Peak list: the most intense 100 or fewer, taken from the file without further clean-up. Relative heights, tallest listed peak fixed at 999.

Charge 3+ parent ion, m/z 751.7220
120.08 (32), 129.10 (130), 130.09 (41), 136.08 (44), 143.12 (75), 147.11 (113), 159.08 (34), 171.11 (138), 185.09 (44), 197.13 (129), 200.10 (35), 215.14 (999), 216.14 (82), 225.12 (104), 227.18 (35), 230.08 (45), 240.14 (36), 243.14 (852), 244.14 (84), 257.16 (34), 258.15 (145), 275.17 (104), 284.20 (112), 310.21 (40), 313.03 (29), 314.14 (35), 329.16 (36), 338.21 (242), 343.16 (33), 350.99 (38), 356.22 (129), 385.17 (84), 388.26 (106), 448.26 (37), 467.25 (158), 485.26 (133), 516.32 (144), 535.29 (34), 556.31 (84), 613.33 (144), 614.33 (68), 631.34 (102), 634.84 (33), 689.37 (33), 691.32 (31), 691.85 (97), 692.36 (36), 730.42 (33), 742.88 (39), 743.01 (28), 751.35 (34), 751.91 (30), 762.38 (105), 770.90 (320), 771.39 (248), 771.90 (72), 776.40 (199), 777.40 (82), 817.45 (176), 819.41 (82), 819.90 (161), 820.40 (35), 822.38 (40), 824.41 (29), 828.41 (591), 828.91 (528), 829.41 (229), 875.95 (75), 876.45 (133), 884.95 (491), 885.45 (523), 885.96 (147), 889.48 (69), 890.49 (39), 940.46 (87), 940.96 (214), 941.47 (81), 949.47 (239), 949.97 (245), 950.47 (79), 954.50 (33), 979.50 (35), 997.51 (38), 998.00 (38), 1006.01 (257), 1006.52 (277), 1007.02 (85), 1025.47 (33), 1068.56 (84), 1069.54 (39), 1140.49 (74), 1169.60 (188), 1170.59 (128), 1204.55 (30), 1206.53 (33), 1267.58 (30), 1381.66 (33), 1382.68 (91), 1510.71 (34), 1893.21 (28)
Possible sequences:
1) EILEIN[Deamidated]GTNVTNHSVDQLQK | high
Mods: deamidation on N6
Formula: C95H157N27O36
Mass error: +7.0 ppm
Explained intensity: 82%
Protein: 55 kDa erythrocyte membrane protein (MPP1, Q00013)
Position in protein: 116-135
Residues the ladder does not order: E1-I2, G7-T8
Peak labels: 215.14 a2, 243.14 b2, 828.41 y15^2, 828.91 y15^2 isotope, 885.45 y16^2 isotope, 884.95 y16^2, 770.90 y14^2, 1006.52 y18^2 isotope, 1006.01 y18^2, 771.39 y14^2 isotope, 949.97 y17^2 isotope, 338.21 b3-H2O, 949.47 y17^2, 829.41 y15^2 2nd isotope, 940.96 y17-NH3^2, 1169.60 y10, 817.45 y7, 819.90 y15-H2O^2 isotope, 467.25 b4-H2O, 885.96 y16^2 2nd isotope, 258.15 y2-NH3, 613.33 y5-H2O, 516.32 y4, 876.45 y16-H2O^2 isotope, 485.26 b4, 129.10 y1-H2O, 356.22 b3, 1170.59 y10 isotope, 147.11 y1, 388.26 y3, 762.38 b14^2, 225.12 b2-H2O, 275.17 y2, 631.34 y5, 691.85 y12^2, 940.46 y17-H2O^2, 1007.02 y18^2 2nd isotope, 1068.56 y9, 244.14 b2 isotope, 216.14 a2 isotope, 819.41 y15-H2O^2, 941.47 y17-NH3^2 isotope, 950.47 y17^2 2nd isotope, 875.95 y16-H2O^2, 771.90 y14^2 2nd isotope, 614.33 y5-H2O isotope, 130.09 y1-NH3, 998.00 y18-NH3^2 isotope, 997.51 y18-NH3^2, 820.40 y15-H2O^2 2nd isotope, 227.18 int. IL, 159.08 int. GT, 257.16 y2-H2O, 954.50 y8, 343.16 int. VDQ, 634.84 y11^2, 730.42 y6

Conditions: Sampled organism(s): Homo sapiens. Fragmentation mode: HCD.